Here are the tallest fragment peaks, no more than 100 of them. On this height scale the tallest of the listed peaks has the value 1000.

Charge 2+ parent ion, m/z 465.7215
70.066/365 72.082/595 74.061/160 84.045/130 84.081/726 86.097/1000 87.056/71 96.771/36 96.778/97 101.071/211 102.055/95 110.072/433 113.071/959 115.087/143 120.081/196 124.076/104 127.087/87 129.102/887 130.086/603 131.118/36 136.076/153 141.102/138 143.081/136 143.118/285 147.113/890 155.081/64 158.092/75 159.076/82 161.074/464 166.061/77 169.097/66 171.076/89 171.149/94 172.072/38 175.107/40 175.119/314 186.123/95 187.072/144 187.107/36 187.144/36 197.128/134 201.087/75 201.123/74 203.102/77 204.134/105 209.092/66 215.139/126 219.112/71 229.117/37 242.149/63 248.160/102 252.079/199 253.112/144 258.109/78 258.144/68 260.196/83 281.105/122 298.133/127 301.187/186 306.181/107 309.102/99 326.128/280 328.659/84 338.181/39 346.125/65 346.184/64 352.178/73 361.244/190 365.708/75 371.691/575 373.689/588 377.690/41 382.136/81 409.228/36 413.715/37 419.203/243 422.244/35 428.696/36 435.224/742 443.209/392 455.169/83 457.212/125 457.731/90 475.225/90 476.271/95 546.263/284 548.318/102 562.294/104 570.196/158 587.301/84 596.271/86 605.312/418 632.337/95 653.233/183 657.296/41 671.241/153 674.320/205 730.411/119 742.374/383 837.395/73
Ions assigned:
m/z 147.113: y1 +K
m/z 260.196: y2 +L
m/z 361.244: y3 +T
m/z 476.271: y4 +D
m/z 605.312: y5 +E
m/z 742.374: y6 +H
m/z 371.691: y6^2
m/z 326.128: b2 +(cam)-MH
m/z 455.169: b3 +E
m/z 570.196: b4 +D
m/z 671.241: b5 +T
m/z 129.102: y1-18
m/z 130.086: y1-17
m/z 587.301: y5-18
m/z 653.233: b5-18
m/z 161.074: a1
m/z 298.133: a2
m/z 457.212: precursor-17^2
m/z 346.125: internal EDT
m/z 382.136: internal HED
m/z 74.061: immonium T
m/z 84.045: immonium E-18
m/z 84.081: immonium K-17
m/z 86.097: immonium L/I
m/z 102.055: immonium E
m/z 110.072: immonium H
ID: (cam)-MHEDTLK
Assignment confidence: 80%
Also possible: M(cam)HEDTLK [10%]
The site of the modification is ambiguous.
Observed mass: 929.428 Da

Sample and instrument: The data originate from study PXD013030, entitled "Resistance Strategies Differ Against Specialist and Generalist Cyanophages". Proteins were proteolysed with trypsin. The mass spectrometer used was Q Exactive, with HCD as the fragmentation method.